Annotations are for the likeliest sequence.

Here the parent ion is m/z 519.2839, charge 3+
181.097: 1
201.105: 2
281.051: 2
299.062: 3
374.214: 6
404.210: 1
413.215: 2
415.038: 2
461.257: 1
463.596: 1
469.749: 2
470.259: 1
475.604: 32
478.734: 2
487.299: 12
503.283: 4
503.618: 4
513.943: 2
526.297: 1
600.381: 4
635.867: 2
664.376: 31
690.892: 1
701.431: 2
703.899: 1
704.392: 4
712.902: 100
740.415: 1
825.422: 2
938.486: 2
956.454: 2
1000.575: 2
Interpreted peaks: 201.11 [a2], 374.21 [y3], 475.60 [y13^3], 478.73 [b9^2], 487.30 [y4], 600.38 [y5], 635.87 [y11^2], 664.38 [y12^2], 701.43 [y6], 703.90 [y13-H2O^2], 704.39 [y13-NH3^2], 712.90 [y13^2], 956.45 [b9], 1000.58 [y9]
Top hit: MPGNRPTTTILAQR 0.99
Elemental formula: C65H114N22O20S
Theoretical neutral mass: 1554.8300 Da
Bonds covered: 8 of 13
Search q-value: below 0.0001
Protein: Glucose-6-phosphate isomerase (pgi, A0A0D8FXW8)
Residues: 460-473
Protein's organism: Ferrimicrobium acidiphilum
Neutral mass: 1554.830 Da
Residues the ladder does not order: N4-R5, P6-T8, A12-R14

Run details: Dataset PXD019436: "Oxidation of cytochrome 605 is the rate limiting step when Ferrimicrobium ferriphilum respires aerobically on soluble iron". The sample was taken from Ferrimicrobium acidiphilum DSM 19497. The sample: strain: DSM 19497; material: cells. Enzyme: trypsin. Fragmentation by HCD; spectra measured on Orbitrap Fusion.